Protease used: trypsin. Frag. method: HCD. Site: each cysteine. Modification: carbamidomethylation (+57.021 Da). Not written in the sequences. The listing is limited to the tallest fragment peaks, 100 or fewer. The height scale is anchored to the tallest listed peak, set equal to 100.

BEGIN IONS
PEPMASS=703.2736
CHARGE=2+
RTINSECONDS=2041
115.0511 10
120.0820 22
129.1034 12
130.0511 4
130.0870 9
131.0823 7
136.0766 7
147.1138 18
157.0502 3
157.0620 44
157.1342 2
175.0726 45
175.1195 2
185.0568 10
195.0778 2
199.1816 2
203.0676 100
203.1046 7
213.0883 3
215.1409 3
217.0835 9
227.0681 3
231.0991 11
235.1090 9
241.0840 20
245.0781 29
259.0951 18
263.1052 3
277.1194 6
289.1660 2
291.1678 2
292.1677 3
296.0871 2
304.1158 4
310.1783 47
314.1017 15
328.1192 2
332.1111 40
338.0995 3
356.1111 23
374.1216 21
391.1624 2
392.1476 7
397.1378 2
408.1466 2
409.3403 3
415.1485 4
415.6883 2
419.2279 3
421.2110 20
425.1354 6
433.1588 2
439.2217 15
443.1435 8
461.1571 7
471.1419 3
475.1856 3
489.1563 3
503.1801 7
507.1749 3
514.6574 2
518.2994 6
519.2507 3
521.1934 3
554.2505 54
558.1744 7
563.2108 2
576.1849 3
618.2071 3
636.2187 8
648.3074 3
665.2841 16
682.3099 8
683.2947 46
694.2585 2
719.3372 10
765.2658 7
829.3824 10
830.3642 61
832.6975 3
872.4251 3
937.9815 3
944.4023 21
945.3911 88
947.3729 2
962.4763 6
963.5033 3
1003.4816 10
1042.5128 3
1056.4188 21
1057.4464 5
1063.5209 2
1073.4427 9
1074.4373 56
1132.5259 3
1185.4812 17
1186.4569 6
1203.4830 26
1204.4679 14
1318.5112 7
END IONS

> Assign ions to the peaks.
120.0820 → immonium F
129.1034 → y1-H2O
130.0870 → y1-NH3
136.0766 → immonium Y
147.1138 → y1
175.0726 → a2
185.0568 → b2-H2O
203.0676 → b2
217.0835 → int DE-CO
227.0681 → int DE-H2O
231.0991 → int EE-CO
235.1090 → int DF-CO
241.0840 → int EE-H2O
245.0781 → int DE
259.0951 → int EE
263.1052 → int DF
277.1194 → int FQ[Deamidated]
292.1677 → y2-H2O
304.1158 → a3
310.1783 → y2
314.1017 → b3-H2O
332.1111 → b3
356.1111 → int DEE-H2O
374.1216 → int DEE
392.1476 → int EDF
408.1466 → int DEY
415.6883 → y6²⁺
421.2110 → y3-H2O
433.1588 → a4
439.2217 → y3
443.1435 → b4-H2O
461.1571 → b4
507.1749 → int DFQ[Deamidated]D
521.1934 → int EEDF
554.2505 → y4
558.1744 → b5-H2O
576.1849 → b5
665.2841 → y5-H2O
683.2947 → y5
694.2585 → p-H2O²⁺
830.3642 → y6
945.3911 → y7
1056.4188 → y8-H2O
1074.4373 → y8
1185.4812 → y9-H2O
1186.4569 → y9-NH3
1203.4830 → y9
1318.5112 → y10

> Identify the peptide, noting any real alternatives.
SDEEDFQ[Deamidated]DEYK
Est. probability: 99%
Alternative assignments: none

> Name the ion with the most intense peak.
At m/z 203.0676: b2, corresponding to the first 2 residues (SD), charge 1+.